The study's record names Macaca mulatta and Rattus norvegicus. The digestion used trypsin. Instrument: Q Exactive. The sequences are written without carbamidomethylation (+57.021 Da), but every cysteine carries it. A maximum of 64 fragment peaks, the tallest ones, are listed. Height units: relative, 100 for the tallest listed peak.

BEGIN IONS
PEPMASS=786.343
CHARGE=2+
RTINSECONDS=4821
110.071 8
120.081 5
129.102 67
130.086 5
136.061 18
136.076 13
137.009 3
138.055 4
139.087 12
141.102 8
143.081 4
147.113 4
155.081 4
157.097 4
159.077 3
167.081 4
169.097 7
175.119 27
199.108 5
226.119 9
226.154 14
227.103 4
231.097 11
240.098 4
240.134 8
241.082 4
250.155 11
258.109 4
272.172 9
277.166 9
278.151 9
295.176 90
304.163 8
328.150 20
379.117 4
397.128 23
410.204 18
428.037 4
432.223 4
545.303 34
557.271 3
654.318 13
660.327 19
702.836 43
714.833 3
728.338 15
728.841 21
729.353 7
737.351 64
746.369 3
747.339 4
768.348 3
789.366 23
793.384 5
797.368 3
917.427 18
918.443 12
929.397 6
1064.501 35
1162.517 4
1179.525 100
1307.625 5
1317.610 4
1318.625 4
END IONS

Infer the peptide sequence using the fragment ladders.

The uncharged mass of the precursor at m/z 786.343 (2+) is 1570.671 Da.

y series, C-terminal end first, starting from the mass of water plus a proton (19.018):
y1 175.119: +156.101 = R
y2 304.163: +129.044 = E
y3 432.223: +128.060 = Q
y4 545.303: +113.080 = L/I
y5 660.327: +115.024 = D
y6 789.366: +129.039 = E
y7 917.427: +128.061 = Q
y8 1064.501: +147.074 = F
y9 1179.525: +115.024 = D
y10 1307.625: +128.100 = K
Mass difference, last y ion to MH+: 264.05 = a stretch that the mass alone does not identify

From these steps alone: [gap 264.05]KDFQEDLQER. L is written for L/I.

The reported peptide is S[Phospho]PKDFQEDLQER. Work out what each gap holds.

S[Phospho]P accounts for the 264.05 gap (calc. 264.051).
Whole peptide: calculated 1570.666 Da, measured 1570.671.

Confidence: 99%
Marked peaks:
- imm. F, 120.081
- b2-H3PO4+, 167.081
- y1+, 175.119
- internal PK, 226.154
- internal QE-H2O, 240.098
- internal QE, 258.109
- b3-H3PO4+, 295.176
- y2+, 304.163
- b4-H3PO4+, 410.204
- y3+, 432.223
- y4+, 545.303
- b5-H3PO4+, 557.271
- y10++, 654.318
- y5+, 660.327
- y11++, 702.836
- precursor-H3PO4++, 737.351
- y6+, 789.366
- y7+, 917.427
- b8-H3PO4+, 929.397
- y8+, 1064.501
- y9-NH3+, 1162.517
- y9+, 1179.525
- y10+, 1307.625